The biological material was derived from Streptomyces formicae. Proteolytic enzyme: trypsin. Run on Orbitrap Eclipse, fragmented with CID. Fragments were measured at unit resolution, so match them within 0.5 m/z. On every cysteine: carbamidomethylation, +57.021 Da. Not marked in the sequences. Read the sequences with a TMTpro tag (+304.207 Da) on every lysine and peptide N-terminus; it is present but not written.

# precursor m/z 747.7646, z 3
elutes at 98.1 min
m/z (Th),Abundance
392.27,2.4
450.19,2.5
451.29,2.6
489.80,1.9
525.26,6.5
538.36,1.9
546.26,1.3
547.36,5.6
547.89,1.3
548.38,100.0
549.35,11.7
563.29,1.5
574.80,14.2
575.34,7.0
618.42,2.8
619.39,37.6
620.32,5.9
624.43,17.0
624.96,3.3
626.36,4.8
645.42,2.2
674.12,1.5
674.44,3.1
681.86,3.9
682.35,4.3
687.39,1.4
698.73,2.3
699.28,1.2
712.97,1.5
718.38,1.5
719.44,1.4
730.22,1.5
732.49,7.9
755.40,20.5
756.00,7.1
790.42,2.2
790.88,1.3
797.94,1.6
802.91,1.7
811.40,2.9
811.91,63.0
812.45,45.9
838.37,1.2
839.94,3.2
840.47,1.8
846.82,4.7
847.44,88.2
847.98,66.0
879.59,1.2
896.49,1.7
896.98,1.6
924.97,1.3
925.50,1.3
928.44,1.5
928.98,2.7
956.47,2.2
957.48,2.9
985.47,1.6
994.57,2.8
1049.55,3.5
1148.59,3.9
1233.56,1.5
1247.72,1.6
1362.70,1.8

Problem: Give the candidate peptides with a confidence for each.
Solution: SPGVFEGAVVDFIAPK (near certain, 99%)

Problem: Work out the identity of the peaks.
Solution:
451.29	y1+
548.38	y2+
619.39	y3+
732.49	y4+
994.57	y6+
547.36	y7++
392.27	b1+
645.42	b4+
1049.55	b8+
525.26	b8++
1148.59	b9+
574.80	b9++
1247.72	b10+
624.43	b10++
1362.70	b11+
681.86	b11++
755.40	b12++
811.91	b13++
847.44	b14++
549.35	y2+ 13C
620.32	y3+ 13C

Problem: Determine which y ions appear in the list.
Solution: y1, y2, y3, y4, y6 and y7.

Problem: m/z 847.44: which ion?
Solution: Identity of m/z 847.44: b14++ - the first 14 residues (SPGVFEGAVVDFIA), charge 2+.

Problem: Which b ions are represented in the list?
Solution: b1, b4, b8, b9, b10, b11, b12, b13 and b14.